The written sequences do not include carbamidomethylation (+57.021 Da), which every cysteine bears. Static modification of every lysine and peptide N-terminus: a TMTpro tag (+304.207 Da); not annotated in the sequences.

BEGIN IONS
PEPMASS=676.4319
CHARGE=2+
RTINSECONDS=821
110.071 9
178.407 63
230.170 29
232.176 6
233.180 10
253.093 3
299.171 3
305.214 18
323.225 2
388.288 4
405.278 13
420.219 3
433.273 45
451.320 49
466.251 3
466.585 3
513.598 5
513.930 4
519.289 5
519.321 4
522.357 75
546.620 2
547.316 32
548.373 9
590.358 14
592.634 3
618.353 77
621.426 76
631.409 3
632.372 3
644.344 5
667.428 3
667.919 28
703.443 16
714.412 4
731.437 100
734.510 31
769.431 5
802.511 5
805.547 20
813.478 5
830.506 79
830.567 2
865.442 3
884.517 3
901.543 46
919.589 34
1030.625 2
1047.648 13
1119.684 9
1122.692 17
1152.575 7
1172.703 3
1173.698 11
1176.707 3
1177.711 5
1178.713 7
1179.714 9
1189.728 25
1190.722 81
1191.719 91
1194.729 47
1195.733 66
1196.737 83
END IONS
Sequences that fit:
1) QNAIVAK, confident, 99%
PTMs: only the fixed ones | Theoretical neutral mass: 1350.8480 Da | Backbone bonds with an ion: 6 of 6 | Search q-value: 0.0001 | Protein: Protein BANP (BANP, Q8N9N5) | Species: Homo sapiens | Observed mass: 1350.849 Da
Interpreted peaks: int. NAI (299.171) | tag ion (305.214) | a1 (405.278) | b1 (433.273) | y1 (451.320) | a2 (519.321) | y2 (522.357) | b2 (547.316) | a3 (590.358) | b3 (618.353) | y3 (621.426) | parent-H2O 2+ (667.428) | parent-NH3 2+ (667.919) | a4 (703.443) | b4-NH3 (714.412) | b4 (731.437) | y4 (734.510) | a5 (802.511) | y5 (805.547) | b5-NH3 (813.478) | b5 (830.506) | b6-NH3 (884.517) | b6 (901.543) | y6 (919.589)

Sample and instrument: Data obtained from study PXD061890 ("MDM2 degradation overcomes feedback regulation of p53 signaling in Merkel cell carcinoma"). Source organism: Homo sapiens. The peptides result from digestion with trypsin. The peptide ions were fragmented by HCD; the mass spectrometer was Orbitrap Fusion Lumos.